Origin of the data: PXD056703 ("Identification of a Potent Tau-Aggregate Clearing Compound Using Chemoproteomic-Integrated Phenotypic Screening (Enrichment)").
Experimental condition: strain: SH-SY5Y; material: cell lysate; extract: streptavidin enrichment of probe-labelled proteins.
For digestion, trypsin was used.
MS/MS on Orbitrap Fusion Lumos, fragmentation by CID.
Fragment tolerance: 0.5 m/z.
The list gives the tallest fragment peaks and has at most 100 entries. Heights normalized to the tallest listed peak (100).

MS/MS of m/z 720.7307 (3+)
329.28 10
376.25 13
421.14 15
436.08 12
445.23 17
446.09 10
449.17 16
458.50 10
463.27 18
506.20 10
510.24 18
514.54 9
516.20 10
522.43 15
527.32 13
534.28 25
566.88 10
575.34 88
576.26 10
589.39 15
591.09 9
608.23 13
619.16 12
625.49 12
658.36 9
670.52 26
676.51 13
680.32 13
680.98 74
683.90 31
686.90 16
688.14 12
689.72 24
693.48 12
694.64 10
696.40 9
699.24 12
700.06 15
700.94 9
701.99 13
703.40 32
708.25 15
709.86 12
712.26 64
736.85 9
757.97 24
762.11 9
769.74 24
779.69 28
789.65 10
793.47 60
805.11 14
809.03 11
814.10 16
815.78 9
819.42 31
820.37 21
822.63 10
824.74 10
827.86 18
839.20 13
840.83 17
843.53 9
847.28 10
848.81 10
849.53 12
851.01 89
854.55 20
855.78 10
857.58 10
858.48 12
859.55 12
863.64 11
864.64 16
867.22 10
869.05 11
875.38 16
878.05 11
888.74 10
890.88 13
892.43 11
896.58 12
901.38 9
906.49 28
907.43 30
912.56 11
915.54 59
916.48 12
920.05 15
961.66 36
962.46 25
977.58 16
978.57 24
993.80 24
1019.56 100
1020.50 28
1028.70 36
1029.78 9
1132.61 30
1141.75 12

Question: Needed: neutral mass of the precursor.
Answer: 2159.170 Da, where the mass equals 3 times (m/z − 1.00728).

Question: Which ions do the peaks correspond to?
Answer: 575.34 y5, 712.26 y6, 875.38 y7, 962.46 y8, 1019.56 y9, 510.24 y9++, 1132.61 y10, 566.88 y10++, 329.28 b1, 858.48 b6, 915.54 b7, 1028.70 b8, 1141.75 b9, 793.47 b13++, 920.05 b16++, 993.80 b17++, 576.26 y5 13C, 1020.50 y9 13C, 1029.78 b8 13C

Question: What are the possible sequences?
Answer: [TMT6plex]-VSINNTGLLGSYHPGVFR
Chance of being right: 0.99

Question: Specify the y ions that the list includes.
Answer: y5, y6, y7, y8, y9 and y10.

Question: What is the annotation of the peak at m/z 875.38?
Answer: The signal at m/z 875.38 corresponds to y7, namely the last 7 residues (YHPGVFR), charge 1+.

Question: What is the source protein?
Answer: Ras GTPase-activating protein 4 (RASA4, O43374), residues 671 to 688; the same sequence is also encoded elsewhere (other genes: 1).